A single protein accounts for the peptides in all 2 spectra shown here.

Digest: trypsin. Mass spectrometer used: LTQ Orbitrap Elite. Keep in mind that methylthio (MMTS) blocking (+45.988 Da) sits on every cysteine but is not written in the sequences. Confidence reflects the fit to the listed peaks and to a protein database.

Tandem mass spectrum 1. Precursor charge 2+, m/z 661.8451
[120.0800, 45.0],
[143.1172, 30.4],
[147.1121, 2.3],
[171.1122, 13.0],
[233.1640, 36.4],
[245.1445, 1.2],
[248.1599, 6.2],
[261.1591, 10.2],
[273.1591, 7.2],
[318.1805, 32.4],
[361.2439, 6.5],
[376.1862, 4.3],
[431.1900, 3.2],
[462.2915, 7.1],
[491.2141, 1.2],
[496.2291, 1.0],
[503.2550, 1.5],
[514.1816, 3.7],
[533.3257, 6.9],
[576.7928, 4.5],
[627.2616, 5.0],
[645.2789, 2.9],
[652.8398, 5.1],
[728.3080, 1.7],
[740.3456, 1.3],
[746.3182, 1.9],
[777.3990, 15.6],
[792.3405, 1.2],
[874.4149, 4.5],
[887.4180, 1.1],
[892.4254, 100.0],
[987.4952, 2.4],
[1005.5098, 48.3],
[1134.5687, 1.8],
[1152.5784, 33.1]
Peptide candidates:
  GIFIDDEATLTK [99%]
Peak identities:
| m/z | ion |
|---|---|
| 892.4254 | y_8 |
| 1005.5098 | y_9 |
| 120.0800 | F immonium |
| 233.1640 | IF-28 internal |
| 1152.5784 | y_10 |
| 318.1805 | b_3 |
| 143.1172 | a_2 |
| 777.3990 | y_7 |
| 171.1122 | b_2 |
| 261.1591 | IF internal |
| 462.2915 | y_4 |
| 533.3257 | y_5 |
| 361.2439 | y_3 |
| 248.1599 | y_2 |
| 652.8398 | p-18^2 |
| 576.7928 | y_10^2 |
| 874.4149 | y_8-18 |
| 376.1862 | FID internal |
| 987.4952 | y_9-18 |
| 147.1121 | y_1 |
| 1134.5687 | y_10-18 |
| 503.2550 | y_9^2 |
| 491.2141 | FIDD internal |

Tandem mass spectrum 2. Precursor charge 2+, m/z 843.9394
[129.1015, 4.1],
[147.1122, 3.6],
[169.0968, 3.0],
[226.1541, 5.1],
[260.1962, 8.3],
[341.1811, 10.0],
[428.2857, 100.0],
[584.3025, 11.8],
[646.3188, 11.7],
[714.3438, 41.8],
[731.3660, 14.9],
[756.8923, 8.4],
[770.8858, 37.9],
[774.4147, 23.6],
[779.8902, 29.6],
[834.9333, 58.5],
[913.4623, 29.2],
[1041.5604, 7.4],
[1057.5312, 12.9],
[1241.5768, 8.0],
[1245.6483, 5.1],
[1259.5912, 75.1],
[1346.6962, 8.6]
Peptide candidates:
  KPDTGFKPADSDPAIK [99%]
Peak identities:
| m/z | ion |
|---|---|
| 428.2857 | y_4 |
| 1259.5912 | b_12 |
| 834.9333 | p-18^2 |
| 714.3438 | b_14^2 |
| 770.8858 | b_15^2 |
| 779.8902 | y_15^2 |
| 913.4623 | y_9 |
| 774.4147 | b_7 |
| 731.3660 | y_14^2 |
| 1057.5312 | b_10 |
| 646.3188 | b_6 |
| 341.1811 | b_3 |
| 1346.6962 | y_13 |
| 260.1962 | y_2 |
| 1241.5768 | b_12-18 |
| 1041.5604 | y_10 |
| 1245.6483 | y_12 |
| 226.1541 | b_2 |
| 129.1015 | y_1-18 |
| 147.1122 | y_1 |
| 169.0968 | PA internal |

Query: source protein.
Uncharacterized protein (POCTA_138.1.T0090058, A0A8S1SCR8, Paramecium octaurelia).